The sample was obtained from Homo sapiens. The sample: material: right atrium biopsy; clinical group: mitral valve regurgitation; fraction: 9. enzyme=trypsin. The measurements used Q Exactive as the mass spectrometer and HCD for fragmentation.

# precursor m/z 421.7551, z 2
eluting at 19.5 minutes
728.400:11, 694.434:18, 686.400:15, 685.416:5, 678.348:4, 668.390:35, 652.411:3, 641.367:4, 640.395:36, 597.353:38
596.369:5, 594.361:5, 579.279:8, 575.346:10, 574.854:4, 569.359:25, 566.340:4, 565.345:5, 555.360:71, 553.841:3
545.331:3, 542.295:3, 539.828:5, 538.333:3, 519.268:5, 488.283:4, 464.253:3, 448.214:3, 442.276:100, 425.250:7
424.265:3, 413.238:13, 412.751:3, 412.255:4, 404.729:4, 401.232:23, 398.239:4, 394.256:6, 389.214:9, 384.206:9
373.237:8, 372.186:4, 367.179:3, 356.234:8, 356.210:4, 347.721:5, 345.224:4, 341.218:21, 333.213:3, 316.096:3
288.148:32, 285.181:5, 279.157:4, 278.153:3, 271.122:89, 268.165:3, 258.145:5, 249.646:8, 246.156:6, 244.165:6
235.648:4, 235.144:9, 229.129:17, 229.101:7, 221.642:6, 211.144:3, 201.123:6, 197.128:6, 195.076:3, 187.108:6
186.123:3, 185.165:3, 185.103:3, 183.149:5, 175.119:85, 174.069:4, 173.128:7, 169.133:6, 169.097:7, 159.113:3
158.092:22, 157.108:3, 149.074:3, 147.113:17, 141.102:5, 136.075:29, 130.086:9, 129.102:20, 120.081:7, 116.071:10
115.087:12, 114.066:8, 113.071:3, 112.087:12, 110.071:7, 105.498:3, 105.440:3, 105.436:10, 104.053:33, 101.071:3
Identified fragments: y1 +R 175.119; y2 +A 246.156; y3 +V 345.224; y4 +P 442.276; y4++ 221.642; y5 +I 555.360; y6++ +R 356.234; b2 +MR 288.148; b3 +I 401.232; b4++ +P 249.646; b5 +V 597.353; b6 +A 668.390; y1-H2O 157.108; y1-NH3 158.092; y2-NH3 229.129; y4-H2O 424.265; y4-NH3 425.250; y5-NH3 538.333; y6-NH3 694.434; y6-NH3++ 347.721; b2-NH3 271.122; b3-NH3 384.206; a3 373.237; a5 569.359; a6 640.395; precursor-H2O++ 412.751; precursor-NH3++ 413.238; int. PV-CO 169.133; int. IP-CO 183.149; int. PV 197.128; int. IP 211.144; int. PVA 268.165; imm M 104.053; imm R-NH3 112.087
Hits:
  MRIPVAR | 0.70
  MRLPVAR | 0.30
The sequence fits with Ile and with Leu.